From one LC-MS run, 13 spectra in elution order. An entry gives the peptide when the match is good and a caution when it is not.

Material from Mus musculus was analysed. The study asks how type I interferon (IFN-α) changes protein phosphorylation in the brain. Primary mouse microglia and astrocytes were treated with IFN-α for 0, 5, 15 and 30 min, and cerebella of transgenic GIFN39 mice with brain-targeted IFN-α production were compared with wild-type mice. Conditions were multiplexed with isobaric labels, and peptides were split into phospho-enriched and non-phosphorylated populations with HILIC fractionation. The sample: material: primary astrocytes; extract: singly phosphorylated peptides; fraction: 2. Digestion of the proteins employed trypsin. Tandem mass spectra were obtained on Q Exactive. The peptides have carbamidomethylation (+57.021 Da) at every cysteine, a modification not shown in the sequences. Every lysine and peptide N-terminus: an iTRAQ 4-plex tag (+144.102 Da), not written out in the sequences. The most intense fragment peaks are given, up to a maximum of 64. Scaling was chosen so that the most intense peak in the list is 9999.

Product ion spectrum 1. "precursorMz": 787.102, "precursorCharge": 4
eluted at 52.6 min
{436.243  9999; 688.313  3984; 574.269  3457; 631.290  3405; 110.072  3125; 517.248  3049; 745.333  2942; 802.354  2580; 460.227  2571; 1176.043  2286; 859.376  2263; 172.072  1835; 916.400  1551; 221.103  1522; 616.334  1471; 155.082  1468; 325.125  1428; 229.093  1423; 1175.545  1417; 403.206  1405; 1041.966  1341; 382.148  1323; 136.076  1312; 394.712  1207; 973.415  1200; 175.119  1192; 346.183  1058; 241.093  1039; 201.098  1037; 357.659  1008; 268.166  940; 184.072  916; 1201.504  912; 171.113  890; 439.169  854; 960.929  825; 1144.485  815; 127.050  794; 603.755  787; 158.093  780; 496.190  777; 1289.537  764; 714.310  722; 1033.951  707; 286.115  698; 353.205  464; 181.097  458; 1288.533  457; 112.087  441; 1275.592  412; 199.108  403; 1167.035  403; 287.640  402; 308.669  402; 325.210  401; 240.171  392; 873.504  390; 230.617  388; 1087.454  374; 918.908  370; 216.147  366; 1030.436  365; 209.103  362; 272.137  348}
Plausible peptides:
  AHT[Phospho]PTPGIYM[Oxidation]GRPTHSGGGGGGGGGGGGGGGGGGR (95%)
Molecular formula: C121[13C]3H194N46[15N]O46PS
Bond coverage: 21 of 34
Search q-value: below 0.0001
Species: Mus musculus
Explained peaks: y(1) (175.119); y(4) (346.183); y(5) (403.206); y(6) (460.227); y(6)^2 (230.617); y(7) (517.248); y(8) (574.269); y(8)^2 (287.640); y(9) (631.290); y(10) (688.313); y(11) (745.333); y(12) (802.354); y(13) (859.376); y(14) (916.400); y(15) (973.415); y(16) (1030.436); y(17) (1087.454); y(18) (1144.485); y(19) (1201.504); y(20) (1288.533); y(25)^2 (918.908); b(1) (216.147); b(2) (353.205); y(1)-NH3 (158.093); y(3)-NH3 (272.137); b(3)-H3PO4 (436.243); b(5)-H2O (714.310); b(5)-H2O^2 (357.659); b(7)-H3PO4^2 (394.712); a(2) (325.210); int. PG (155.082); int. GI (171.113); int. GGG (172.072); int. PT-H2O (181.097); int. PT (199.108); int. GGGG (229.093); int. PGI (268.166); Imm-H (110.072); Imm-R-NH3 (112.087); Imm-Y (136.076)

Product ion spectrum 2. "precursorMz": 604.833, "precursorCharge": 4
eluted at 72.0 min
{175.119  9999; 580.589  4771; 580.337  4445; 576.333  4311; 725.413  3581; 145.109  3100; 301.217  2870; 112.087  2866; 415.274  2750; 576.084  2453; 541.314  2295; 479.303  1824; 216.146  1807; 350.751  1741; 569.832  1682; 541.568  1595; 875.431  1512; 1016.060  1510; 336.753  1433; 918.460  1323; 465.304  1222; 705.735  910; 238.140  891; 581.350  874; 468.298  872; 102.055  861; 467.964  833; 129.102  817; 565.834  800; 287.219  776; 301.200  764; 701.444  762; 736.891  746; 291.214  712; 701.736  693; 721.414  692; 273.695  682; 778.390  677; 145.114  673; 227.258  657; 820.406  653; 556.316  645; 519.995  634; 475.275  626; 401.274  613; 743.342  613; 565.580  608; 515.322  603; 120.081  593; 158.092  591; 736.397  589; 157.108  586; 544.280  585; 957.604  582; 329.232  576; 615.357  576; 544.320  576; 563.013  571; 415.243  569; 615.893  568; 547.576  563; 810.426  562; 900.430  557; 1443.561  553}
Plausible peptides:
  AIKVEQATKPS[Phospho]FESGRR (85%)
  AIKVEQAT[Phospho]KPSFESGRR (10%)
  AIKVEQATKPSFES[Phospho]GRR (5%)
The peaks do not settle the modification site.
Molecular formula: C94[13C]9H175N29[15N]3O32P
Bond coverage: 9 of 16
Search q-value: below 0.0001
Explained peaks for the leading candidate: y(1) (175.119); y(4) (475.275); y(4)^2 (238.140); b(1) (216.146); b(2) (329.232); b(3)^2 (301.217); b(4)^2 (350.751); b(5)^2 (415.274); b(6) (957.604); b(6)^2 (479.303); b(9)^2 (701.444); b(9)^3 (467.964); y(1)-H2O (157.108); y(1)-NH3 (158.092); y(7)-H3PO4 (820.406); precursor-H3PO4^4 (580.337); Imm-E (102.055); Imm-R-NH3 (112.087); Imm-F (120.081); intact tag (145.109); b(9)^3 iso1 (468.298); precursor-H3PO4^4 iso1 (580.589)

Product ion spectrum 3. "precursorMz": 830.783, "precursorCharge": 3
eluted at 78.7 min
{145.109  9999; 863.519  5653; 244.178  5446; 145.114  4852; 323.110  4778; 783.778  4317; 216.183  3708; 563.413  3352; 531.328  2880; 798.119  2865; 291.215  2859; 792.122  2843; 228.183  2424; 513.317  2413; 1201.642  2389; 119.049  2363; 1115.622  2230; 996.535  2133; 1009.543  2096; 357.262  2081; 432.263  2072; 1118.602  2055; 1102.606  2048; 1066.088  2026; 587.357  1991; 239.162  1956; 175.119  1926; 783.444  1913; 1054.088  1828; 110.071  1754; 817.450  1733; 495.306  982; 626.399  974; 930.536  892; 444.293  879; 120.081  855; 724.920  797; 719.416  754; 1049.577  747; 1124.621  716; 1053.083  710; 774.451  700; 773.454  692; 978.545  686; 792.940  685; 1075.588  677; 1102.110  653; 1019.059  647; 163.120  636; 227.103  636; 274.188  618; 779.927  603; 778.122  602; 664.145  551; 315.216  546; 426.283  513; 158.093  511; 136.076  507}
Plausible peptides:
  VISSIEQKTS[Phospho]ADGNEKK (90%)
  VISSIEQKT[Phospho]SADGNEKK (5%)
The peaks do not settle the modification site.
Molecular formula: C92[13C]12H181N26[15N]4O37P
Bond coverage: 11 of 16
Species: Mus musculus
Explained peaks for the leading candidate: y(1) (291.215); y(2) (563.413); y(5) (863.519); y(5)^2 (432.263); y(6) (978.545); y(7) (1049.577); b(1) (244.178); b(2) (357.262); b(3) (444.293); b(4) (531.328); b(6) (773.454); b(8)^2 (587.357); y(1)-NH3 (274.188); y(8)-H3PO4 (1118.602); b(3)-H2O (426.283); b(4)-H2O (513.317); b(5)-H2O (626.399); a(1) (216.183); precursor-H3PO4^3 (798.119); intact tag (145.109)

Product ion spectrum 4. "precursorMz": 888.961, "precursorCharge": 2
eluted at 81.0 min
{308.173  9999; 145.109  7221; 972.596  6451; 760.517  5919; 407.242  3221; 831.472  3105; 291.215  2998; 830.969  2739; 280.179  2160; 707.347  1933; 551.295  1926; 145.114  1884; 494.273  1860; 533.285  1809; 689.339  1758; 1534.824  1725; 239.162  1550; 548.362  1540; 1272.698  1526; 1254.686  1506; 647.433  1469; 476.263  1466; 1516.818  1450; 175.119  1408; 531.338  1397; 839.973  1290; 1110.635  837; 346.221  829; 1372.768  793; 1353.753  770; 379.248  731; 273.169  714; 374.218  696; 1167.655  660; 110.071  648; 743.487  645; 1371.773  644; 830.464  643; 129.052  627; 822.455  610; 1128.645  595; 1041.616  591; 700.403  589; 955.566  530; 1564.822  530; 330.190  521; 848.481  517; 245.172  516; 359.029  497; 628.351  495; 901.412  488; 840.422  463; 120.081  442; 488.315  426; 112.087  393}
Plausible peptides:
  YVSGSS[Phospho]PDLVTRK (95%)
Molecular formula: C69[13C]6H126N19[15N]2O26P
Bond coverage: 9 of 12
Explained peaks: y(1) (291.215); y(3) (548.362); y(4) (647.433); y(5) (760.517); y(7) (972.596); b(1) (308.173); b(2) (407.242); b(3) (494.273); b(4) (551.295); y(3)-NH3 (531.338); y(5)-NH3 (743.487); y(7)-NH3 (955.566); y(8)-H3PO4 (1041.616); y(9)-H3PO4 (1128.645); y(11)-H3PO4 (1272.698); y(12)-H3PO4 (1371.773); b(3)-H2O (476.263); b(4)-H2O (533.285); b(6)-H3PO4 (707.347); a(1) (280.179); a(2) (379.248); precursor-H3PO4^2 (839.973); Imm-R-NH3 (112.087); intact tag (145.109); y(12)-H3PO4 iso1 (1372.768)

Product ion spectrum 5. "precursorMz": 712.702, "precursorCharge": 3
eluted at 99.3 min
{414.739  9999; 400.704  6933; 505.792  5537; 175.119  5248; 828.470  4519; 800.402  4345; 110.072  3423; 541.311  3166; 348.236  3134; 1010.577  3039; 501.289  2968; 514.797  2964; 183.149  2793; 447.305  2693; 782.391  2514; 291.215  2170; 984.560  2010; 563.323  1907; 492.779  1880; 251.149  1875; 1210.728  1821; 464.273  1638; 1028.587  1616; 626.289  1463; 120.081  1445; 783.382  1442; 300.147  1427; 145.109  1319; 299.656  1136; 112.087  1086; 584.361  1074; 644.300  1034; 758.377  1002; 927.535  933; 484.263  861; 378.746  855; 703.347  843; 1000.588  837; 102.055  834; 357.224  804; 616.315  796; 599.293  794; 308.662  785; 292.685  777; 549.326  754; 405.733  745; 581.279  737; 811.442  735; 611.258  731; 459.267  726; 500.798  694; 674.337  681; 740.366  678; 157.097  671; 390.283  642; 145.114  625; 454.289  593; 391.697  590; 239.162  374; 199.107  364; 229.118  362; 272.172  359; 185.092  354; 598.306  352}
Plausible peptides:
  IGRIEDVTPIPSDS[Phospho]TRR (80%)
  IGRIEDVTPIPSDST[Phospho]RR (20%)
The peaks do not settle the modification site.
Species: Mus musculus
Explained peaks for the leading candidate: y(1) (175.119); b(5)^2 (357.224); b(6) (828.470); b(6)^2 (414.739); b(7) (927.535); b(7)^2 (464.273); b(8) (1028.587); b(8)^2 (514.797); b(9)^2 (563.323); y(4)-H3PO4 (501.289); y(4)-H3PO4^2 (251.149); y(5)-H3PO4 (616.315); y(5)-H3PO4^2 (308.662); y(6)-H3PO4 (703.347); y(7)-H3PO4 (800.402); y(7)-H3PO4^2 (400.704); b(3)-NH3 (454.289); b(6)-NH3 (811.442); b(6)-H2O^2 (405.733); b(8)-H2O (1010.577); b(8)-H2O^2 (505.792); a(8) (1000.588); int. PS-CO (157.097); int. PS (185.092); int. TP (199.107); Imm-E (102.055); Imm-R-NH3 (112.087); intact tag (145.109)

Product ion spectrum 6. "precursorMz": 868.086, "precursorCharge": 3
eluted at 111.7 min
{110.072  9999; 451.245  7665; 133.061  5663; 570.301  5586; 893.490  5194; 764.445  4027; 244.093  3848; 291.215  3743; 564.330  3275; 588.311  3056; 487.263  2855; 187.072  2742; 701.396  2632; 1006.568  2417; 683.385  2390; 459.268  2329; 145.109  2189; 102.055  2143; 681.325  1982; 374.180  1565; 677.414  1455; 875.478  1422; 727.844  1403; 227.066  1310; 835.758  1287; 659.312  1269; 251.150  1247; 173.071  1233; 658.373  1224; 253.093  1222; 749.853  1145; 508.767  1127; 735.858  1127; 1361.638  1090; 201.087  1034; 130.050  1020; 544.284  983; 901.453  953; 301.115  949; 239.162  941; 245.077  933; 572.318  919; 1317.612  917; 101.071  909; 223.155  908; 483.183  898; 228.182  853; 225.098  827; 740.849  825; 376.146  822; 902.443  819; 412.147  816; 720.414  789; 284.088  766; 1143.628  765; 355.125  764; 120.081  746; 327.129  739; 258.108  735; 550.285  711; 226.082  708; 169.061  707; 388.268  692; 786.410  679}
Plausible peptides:
  KTS[Phospho]DANETEDHLESLICK (65%)
  KT[Phospho]SDANETEDHLESLICK (25%)
  KTSDANET[Phospho]EDHLESLICK (10%)
The peaks do not settle the modification site.
Species: Mus musculus
Explained peaks for the leading candidate: y(1) (291.215); y(2) (451.245); y(3) (564.330); y(4) (677.414); y(5) (764.445); y(6) (893.490); y(7) (1006.568); y(8) (1143.628); y(8)^2 (572.318); y(6)-H2O (875.478); b(7)-H3PO4^2 (508.767); b(10)-H3PO4 (1361.638); b(10)-H3PO4^2 (681.325); b(11)-H3PO4^2 (749.853); int. DA (187.072); int. HL-CO (223.155); int. DH-CO (225.098); int. NE-H2O (226.082); int. ED-H2O (227.066); int. NE (244.093); int. ED (245.077); int. HL (251.150); int. DH (253.093); int. DAN (301.115); int. TEDH (483.183); Imm-E (102.055); Imm-H (110.072); intact tag (145.109)

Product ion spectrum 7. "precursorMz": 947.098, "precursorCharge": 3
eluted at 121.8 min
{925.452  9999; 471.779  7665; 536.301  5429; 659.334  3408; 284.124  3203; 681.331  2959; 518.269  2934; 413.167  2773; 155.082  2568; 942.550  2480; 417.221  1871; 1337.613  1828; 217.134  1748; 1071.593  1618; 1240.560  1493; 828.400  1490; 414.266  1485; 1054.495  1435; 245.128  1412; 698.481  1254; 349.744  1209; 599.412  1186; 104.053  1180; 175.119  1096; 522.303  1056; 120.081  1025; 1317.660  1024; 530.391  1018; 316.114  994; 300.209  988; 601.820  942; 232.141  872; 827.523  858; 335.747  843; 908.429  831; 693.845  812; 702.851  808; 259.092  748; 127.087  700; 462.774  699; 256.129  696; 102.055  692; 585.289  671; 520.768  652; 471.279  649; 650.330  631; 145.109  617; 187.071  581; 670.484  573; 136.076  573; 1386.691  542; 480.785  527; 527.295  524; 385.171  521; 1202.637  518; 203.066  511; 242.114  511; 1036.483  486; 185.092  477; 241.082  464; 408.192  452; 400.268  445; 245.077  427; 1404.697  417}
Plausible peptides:
  LKS[Phospho]VEDEMDSPGEEPFYTGQGR (99%)
Molecular formula: C113[13C]6H184N29[15N]2O45PS
Bond coverage: 13 of 21
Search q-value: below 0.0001
Species: Mus musculus
Explained peaks: y(1) (175.119); y(2) (232.141); y(4) (417.221); y(5) (518.269); y(6) (681.331); y(7) (828.400); y(8) (925.452); y(9) (1054.495); y(11) (1240.560); y(12) (1337.613); b(2) (530.391); b(6)^2 (520.768); b(7)^2 (585.289); y(8)-NH3 (908.429); y(9)-H2O (1036.483); b(3)-H3PO4 (599.412); b(3)-H3PO4^2 (300.209); b(4)-H3PO4 (698.481); b(4)-H3PO4^2 (349.744); b(5)-H3PO4 (827.523); b(5)-H3PO4^2 (414.266); b(6)-H3PO4 (942.550); b(6)-H3PO4^2 (471.779); b(7)-H3PO4 (1071.593); b(7)-H3PO4^2 (536.301); b(8)-H3PO4 (1202.637); b(8)-H3PO4^2 (601.820); b(9)-H3PO4 (1317.660); b(9)-H3PO4^2 (659.334); b(10)-H3PO4 (1404.697); b(10)-H3PO4^2 (702.851); int. PG-CO (127.087); int. PG (155.082); int. SP (185.092); int. GE (187.071); int. DS (203.066); int. PF-CO (217.134); int. EE-H2O (241.082); int. SPG (242.114); int. ED (245.077); int. PF (245.128); int. EE (259.092); int. PGE (284.124); int. GEE (316.114); int. PFY (408.192); int. PGEE (413.167); Imm-E (102.055); Imm-M (104.053); Imm-F (120.081); Imm-Y (136.076); intact tag (145.109)

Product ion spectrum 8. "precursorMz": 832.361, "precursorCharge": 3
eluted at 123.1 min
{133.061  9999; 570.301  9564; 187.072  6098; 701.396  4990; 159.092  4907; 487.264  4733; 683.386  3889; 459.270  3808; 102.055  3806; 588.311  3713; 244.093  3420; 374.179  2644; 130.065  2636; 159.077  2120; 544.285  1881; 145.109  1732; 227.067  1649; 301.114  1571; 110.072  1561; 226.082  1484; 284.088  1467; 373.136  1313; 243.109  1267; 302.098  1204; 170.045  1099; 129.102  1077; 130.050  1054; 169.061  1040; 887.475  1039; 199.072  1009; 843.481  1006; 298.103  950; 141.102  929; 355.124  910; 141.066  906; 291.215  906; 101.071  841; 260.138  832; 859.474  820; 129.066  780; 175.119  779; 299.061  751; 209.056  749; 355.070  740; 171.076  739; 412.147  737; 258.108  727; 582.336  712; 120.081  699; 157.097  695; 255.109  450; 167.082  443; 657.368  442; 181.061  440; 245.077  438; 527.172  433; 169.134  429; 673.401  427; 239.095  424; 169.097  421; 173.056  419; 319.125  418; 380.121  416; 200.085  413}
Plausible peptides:
  DNLTLWTSENQGDEGDAGEGEN (90%)
Molecular formula: C98[13C]3H151N28[15N]O45
Bond coverage: 8 of 21
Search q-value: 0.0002
Species: Mus musculus
Explained peaks: y(1) (133.061); y(3) (319.125); b(1) (260.138); b(2) (374.179); b(3) (487.264); b(4) (588.311); b(5) (701.396); b(6) (887.475); y(2)-H2O (244.093); y(2)-NH3 (245.077); y(3)-H2O (301.114); y(3)-NH3 (302.098); b(4)-H2O (570.301); b(5)-H2O (683.386); a(3) (459.270); a(5) (673.401); int. AG (129.066); int. EG-CO (159.077); int. EG-H2O (169.061); int. GD (173.056); int. EG (187.072); int. NQ (243.109); int. AGE (258.108); int. EGDA (373.136); Imm-Q (101.071); Imm-E (102.055); Imm-W (159.092); intact tag (145.109)

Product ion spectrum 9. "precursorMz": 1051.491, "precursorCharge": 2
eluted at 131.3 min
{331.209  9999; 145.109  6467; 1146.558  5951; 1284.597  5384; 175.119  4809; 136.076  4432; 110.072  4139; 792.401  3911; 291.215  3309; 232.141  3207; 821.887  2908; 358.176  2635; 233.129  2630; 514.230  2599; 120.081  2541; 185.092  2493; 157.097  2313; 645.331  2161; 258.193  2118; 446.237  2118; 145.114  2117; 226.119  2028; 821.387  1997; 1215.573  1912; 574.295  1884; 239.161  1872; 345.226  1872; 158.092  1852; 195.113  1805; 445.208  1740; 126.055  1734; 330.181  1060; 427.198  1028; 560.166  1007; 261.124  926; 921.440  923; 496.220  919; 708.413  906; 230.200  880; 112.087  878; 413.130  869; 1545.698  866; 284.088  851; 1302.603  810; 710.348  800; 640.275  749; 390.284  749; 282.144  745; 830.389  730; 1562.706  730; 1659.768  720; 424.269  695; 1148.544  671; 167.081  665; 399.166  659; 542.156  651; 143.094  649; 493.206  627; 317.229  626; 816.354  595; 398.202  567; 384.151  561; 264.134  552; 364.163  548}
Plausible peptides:
  LSPPYSS[Phospho]PQEFAQDVGR (95%)
  LSPPYS[Phospho]SPQEFAQDVGR (5%)
The peaks do not settle the modification site.
Molecular formula: C87[13C]3H137N23[15N]O32P
Bond coverage: 11 of 16
Species: Mus musculus
Explained peaks for the leading candidate: y(1) (175.119); y(2) (232.141); y(3) (331.209); y(4) (446.237); y(5) (574.295); y(6) (645.331); y(7) (792.401); y(8) (921.440); y(10) (1146.558); b(1) (258.193); b(2) (345.226); y(1)-NH3 (158.092); y(11)-H3PO4 (1215.573); y(12)-H3PO4 (1302.603); y(15)-H3PO4 (1659.768); y(15)-H3PO4^2 (830.389); b(3)-H2O (424.269); a(1) (230.200); a(2) (317.229); int. VG (157.097); int. SP-H2O (167.081); int. SP (185.092); int. PP (195.113); int. PQ (226.119); int. PY-CO (233.129); int. PY (261.124); int. SPP-H2O (264.134); int. SPP (282.144); int. PPY (358.176); int. SPPY (445.208); Imm-R-NH3 (112.087); Imm-F (120.081); Imm-Y (136.076); intact tag (145.109)

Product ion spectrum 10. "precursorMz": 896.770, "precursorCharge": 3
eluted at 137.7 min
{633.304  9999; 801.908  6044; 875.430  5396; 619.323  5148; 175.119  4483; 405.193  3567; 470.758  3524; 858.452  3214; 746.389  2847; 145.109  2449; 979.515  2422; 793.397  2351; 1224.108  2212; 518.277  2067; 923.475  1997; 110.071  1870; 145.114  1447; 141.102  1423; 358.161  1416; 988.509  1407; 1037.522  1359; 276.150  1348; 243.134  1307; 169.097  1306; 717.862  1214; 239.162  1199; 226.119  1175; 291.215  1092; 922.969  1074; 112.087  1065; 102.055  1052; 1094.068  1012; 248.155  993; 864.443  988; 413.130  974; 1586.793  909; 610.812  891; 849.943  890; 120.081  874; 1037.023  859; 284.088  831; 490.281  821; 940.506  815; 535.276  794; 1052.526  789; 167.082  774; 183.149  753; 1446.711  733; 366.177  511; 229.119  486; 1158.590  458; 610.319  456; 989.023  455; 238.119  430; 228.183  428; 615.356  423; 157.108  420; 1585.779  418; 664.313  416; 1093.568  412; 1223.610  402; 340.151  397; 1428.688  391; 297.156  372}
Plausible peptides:
  MELDLELPAGAS[Phospho]PAEGGGPGGGGLRR (90%)
Molecular formula: C107[13C]3H183N33[15N]O40PS
Bond coverage: 11 of 25
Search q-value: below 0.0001
Species: Mus musculus
Explained peaks: y(1) (175.119); y(11) (940.506); y(11)^2 (470.758); y(12)^2 (535.276); y(14)^2 (619.323); b(1) (276.150); b(2) (405.193); b(3) (518.277); b(4) (633.304); b(5) (746.389); b(6) (875.430); b(7) (988.509); y(1)-H2O (157.108); y(11)-NH3 (923.475); y(12)-NH3 (1052.526); y(14)-H2O^2 (610.319); y(14)-NH3^2 (610.812); y(17)-H3PO4^2 (717.862); y(19)-H3PO4^2 (801.908); y(20)-H3PO4^2 (858.452); y(21)-H3PO4^2 (922.969); y(22)-H3PO4^2 (979.515); y(23)-H3PO4^2 (1037.023); y(24)-H3PO4^2 (1093.568); a(1) (248.155); a(3) (490.281); int. PA-CO (141.102); int. PA (169.097); int. PAG (226.119); int. LD (229.119); int. EL (243.134); int. PAGA (297.156); int. ELD-H2O (340.151); int. ELD (358.161); Imm-E (102.055); Imm-R-NH3 (112.087); intact tag (145.109); y(23)-H3PO4^2 iso1 (1037.522); y(24)-H3PO4^2 iso1 (1094.068)

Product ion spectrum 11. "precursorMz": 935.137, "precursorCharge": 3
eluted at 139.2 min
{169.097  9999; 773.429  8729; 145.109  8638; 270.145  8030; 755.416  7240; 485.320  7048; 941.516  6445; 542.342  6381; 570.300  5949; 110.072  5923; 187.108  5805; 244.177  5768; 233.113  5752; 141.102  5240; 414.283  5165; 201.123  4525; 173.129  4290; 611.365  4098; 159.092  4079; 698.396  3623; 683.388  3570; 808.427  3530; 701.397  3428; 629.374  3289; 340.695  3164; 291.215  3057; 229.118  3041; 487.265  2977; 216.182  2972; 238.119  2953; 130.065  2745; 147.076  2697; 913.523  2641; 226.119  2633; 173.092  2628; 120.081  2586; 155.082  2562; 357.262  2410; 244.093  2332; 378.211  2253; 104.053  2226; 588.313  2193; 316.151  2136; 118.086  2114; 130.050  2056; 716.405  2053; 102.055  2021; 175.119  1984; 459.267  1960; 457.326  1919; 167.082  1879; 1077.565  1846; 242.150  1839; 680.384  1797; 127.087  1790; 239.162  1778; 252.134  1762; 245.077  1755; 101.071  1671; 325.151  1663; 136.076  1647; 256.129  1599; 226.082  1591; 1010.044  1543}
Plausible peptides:
  VLGAGSSGPAPATPSRTPSLS[Phospho]PASSLDV (45%)
  VLGAGSSGPAPAT[Phospho]PSRTPSLSPASSLDV (15%)
  VLGAGSSGPAPATPSRT[Phospho]PSLSPASSLDV (10%)
  VLGAGSSGPAPATPSRTPS[Phospho]LSPASSLDV (5%)
The peaks do not settle the modification site.
Explained peaks for the leading candidate: y(1) (118.086); y(2) (233.113); b(1) (244.177); b(2) (357.262); b(3) (414.283); b(4) (485.320); b(5) (542.342); b(6) (629.374); b(7) (716.405); b(8) (773.429); b(10) (941.516); b(6)-H2O (611.365); b(7)-H2O (698.396); b(8)-H2O (755.416); a(1) (216.182); a(4) (457.326); a(10) (913.523); int. GPA (226.119); int. PAS-H2O (238.119); int. LGA (242.150); int. PAT-H2O (252.134); int. PAS (256.129); int. PAT (270.145); int. SLD (316.151); intact tag (145.109)

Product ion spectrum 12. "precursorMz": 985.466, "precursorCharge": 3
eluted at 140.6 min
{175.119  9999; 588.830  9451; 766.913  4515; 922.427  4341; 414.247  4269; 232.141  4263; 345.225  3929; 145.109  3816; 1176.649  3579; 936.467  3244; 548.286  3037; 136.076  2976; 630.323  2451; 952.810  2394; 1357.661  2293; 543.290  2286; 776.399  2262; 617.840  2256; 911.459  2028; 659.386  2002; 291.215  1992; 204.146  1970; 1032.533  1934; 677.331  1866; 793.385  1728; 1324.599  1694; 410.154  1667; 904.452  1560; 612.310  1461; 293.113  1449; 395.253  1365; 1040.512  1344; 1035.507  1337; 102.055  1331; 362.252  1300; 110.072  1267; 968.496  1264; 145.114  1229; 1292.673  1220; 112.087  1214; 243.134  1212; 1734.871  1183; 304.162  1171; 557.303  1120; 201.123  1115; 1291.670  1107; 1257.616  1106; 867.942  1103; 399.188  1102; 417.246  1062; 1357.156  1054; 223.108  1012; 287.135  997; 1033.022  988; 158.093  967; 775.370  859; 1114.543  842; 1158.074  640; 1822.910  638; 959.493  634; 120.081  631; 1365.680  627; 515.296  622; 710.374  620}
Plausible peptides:
  SLS[Phospho]ESYELSSDLQDKQVEMLER (75%)
  SLSES[Phospho]YELSSDLQDKQVEMLER (25%)
The peaks do not settle the modification site.
Species: Mus musculus
Explained peaks for the leading candidate: y(1) (175.119); y(2) (304.162); y(3) (417.246); y(4) (548.286); y(5) (677.331); y(6) (776.399); y(7) (904.452); y(8) (1176.649); y(8)^2 (588.830); y(9) (1291.670); y(10)^2 (710.374); y(11)^2 (766.913); y(13) (1734.871); y(13)^2 (867.942); y(14)^2 (911.459); y(16)^2 (1032.533); b(1) (232.141); b(2) (345.225); y(1)-NH3 (158.093); y(2)-NH3 (287.135); y(15)-NH3^2 (959.493); b(3)-H3PO4 (414.247); b(4)-H3PO4 (543.290); b(5)-H3PO4 (630.323); b(6)-H3PO4 (793.385); b(7)-H3PO4 (922.427); b(8)-H3PO4 (1035.507); b(11)-H3PO4 (1324.599); a(1) (204.146); precursor-H3PO4^3 (952.810); int. LS (201.123); int. EL (243.134); int. YE (293.113); Imm-E (102.055); Imm-R-NH3 (112.087); Imm-Y (136.076); intact tag (145.109); y(9) iso1 (1292.673)

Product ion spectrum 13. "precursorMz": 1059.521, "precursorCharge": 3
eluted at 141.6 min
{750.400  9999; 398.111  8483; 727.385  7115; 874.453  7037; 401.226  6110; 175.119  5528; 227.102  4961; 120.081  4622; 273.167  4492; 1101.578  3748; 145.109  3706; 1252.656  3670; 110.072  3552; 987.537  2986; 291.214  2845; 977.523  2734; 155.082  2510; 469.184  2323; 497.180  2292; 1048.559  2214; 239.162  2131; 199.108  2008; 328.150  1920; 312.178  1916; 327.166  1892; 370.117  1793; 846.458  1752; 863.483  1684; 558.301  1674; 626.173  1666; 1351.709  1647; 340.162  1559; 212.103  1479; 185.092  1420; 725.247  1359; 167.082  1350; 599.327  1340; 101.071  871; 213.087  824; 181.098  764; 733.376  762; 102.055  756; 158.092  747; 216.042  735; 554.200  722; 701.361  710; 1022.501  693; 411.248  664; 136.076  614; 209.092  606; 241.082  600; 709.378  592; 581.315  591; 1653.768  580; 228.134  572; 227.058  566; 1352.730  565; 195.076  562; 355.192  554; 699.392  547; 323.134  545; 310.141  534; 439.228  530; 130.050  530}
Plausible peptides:
  QQPTQFINPET[Phospho]PGYVGFANLPNQVHR (75%)
  QQPTQFINPETPGY[Phospho]VGFANLPNQVHR (20%)
The peaks do not settle the modification site.
Species: Mus musculus
Explained peaks for the leading candidate: y(1) (175.119); y(2) (312.178); y(3) (411.248); y(6) (750.400); y(7) (863.483); y(8) (977.523); y(9) (1048.559); y(11) (1252.656); b(1) (273.167); b(2) (401.226); b(4) (599.327); b(5) (727.385); b(6) (874.453); b(7) (987.537); b(8) (1101.578); y(1)-NH3 (158.092); y(6)-NH3 (733.376); y(7)-NH3 (846.458); b(4)-H2O (581.315); b(5)-H2O (709.378); a(5) (699.392); int. PG (155.082); int. PT-H2O (181.098); int. PT (199.108); int. PE-H2O (209.092); int. NP (212.103); int. PE (227.102); int. IN (228.134); int. QPT (327.166); int. PNQ (340.162); int. NLPN (439.228); int. PTQFIN (701.361); Imm-Q (101.071); Imm-E (102.055); Imm-H (110.072); Imm-F (120.081); Imm-Y (136.076); intact tag (145.109)